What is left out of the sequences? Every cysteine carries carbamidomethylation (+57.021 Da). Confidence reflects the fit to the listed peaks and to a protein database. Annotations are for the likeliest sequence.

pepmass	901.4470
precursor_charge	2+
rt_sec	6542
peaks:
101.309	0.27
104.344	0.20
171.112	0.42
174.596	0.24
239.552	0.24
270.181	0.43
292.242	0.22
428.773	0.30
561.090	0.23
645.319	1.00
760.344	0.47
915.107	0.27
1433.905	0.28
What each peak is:
171.112  b2
270.181  b3
645.319  y6
760.344  y7
Best candidate: VAVASTGDELVDPQDGTK, 60%
Observed mass: 1800.879 Da

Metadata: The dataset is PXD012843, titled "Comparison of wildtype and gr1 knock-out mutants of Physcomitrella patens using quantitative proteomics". This sample is of Physcomitrium patens origin. Conditions of this sample: material: protonema; treatment: high light; time: 1 h; mixed genotypes: wild type background (plastid roGFP2 sensor line) and gr1 knockout. The proteins had been digested by trypsin. Data were collected with HCD fragmentation on Q Exactive.